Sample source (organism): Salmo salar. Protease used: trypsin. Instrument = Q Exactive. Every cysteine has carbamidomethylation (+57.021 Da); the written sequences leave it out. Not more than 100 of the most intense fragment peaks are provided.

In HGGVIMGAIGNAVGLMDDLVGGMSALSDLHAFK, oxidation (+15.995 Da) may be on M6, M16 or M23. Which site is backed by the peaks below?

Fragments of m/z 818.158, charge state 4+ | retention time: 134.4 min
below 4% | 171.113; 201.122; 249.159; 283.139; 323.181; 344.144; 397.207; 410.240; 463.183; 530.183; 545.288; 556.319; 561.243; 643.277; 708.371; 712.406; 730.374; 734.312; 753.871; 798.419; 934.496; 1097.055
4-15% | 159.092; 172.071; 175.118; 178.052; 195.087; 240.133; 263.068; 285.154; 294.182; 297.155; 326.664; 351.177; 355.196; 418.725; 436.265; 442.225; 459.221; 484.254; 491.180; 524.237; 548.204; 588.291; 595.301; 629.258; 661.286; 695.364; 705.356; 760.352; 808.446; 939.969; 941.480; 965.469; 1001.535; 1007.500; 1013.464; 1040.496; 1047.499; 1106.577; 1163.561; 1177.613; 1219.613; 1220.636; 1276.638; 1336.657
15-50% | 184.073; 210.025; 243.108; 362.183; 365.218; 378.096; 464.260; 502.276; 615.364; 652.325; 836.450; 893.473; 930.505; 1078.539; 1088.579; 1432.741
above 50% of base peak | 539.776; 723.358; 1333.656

With the modification on M16 there is a fit to y11 at 1219.613, y12 at 1276.638 and y13 at 1333.656; with it on M23 there is not. The fragment evidence, b12 2+ at 539.776, b7 at 652.325 and b8 at 723.358, agrees with M16 but not with M6. The answer is M16, corresponding to HGGVIMGAIGNAVGLM(+15.99)DDLVGGMSALSDLHAFK.

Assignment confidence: very strong, 99%
Peak identities: int(IG) 171.113, int(GN) 172.071, b2 195.087, int(LS) 201.122, int(GNA) 243.108, int(M(+15.99)D) 263.068, int(IGN) 285.154, y2 294.182, a4 323.181, b7 2+ 326.664, int(DDL) 344.144, b4 351.177, b8 2+ 362.183, y3 365.218, int(M(+15.99)DD) 378.096, b9 2+ 418.725, a5 436.265, b5 464.260, int(LM(+15.99)DD) 491.180, y4 502.276, b12 2+ 539.776, b6 595.301, y5 615.364, b7 652.325, a8 695.364, b8-H2O 705.356, b8 723.358, a9 808.446, b9 836.450, b10 893.473, y8 930.505, y9 1001.535, b11 1007.500, b12 1078.539, y10 1088.579, b13 1177.613, y11 1219.613, y12 1276.638, y13 1333.656